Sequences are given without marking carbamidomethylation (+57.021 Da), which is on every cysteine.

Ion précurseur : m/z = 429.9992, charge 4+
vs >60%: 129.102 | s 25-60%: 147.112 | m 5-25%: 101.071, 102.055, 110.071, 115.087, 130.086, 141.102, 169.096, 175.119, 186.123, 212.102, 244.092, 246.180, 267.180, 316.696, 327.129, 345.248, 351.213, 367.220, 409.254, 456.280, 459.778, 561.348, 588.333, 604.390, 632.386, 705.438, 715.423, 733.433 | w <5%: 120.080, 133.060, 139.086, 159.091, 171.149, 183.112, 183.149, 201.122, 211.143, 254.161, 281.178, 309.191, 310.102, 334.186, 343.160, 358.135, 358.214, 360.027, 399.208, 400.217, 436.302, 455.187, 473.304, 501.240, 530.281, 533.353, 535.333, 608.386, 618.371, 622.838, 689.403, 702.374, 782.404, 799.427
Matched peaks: 101.071 immonium Q; 129.102 y1-H2O; 130.086 y1-NH3; 147.112 y1; 169.096 b2-NH3; 186.123 b2; 246.180 y2; 327.129 int. PND; 343.160 int. DQV; 345.248 y3; 351.213 int. PPR; 358.135 int. NDQ; 400.217 y7++; 409.254 b8++; 455.187 int. PNDQ; 456.280 y4-NH3; 459.778 b9++; 473.304 y4; 535.333 int. PRPIA; 561.348 int. PPRPI; 588.333 y5; 622.838 b12++; 632.386 int. PPRPIA; 702.374 y6; 782.404 y7-NH3; 799.427 y7
Suggested sequence: GKPPRPIATPNDQVVK, almost certain, 99%
Modifications: none; Theoretical neutral mass: 1715.9683 Da; Intensity explained: 61%; Bonds covered: 9 of 15; Termini: one end was not made by the enzyme

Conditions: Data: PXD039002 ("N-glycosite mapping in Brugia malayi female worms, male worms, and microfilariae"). The sample under study is from Brugia malayi. The sample: material: whole worms; time: adult male; treatment: PNGase F deglycosylation in 18O water; extract: total tryptic peptides (no enrichment). The proteins were cleaved with trypsin. MS used: Q Exactive.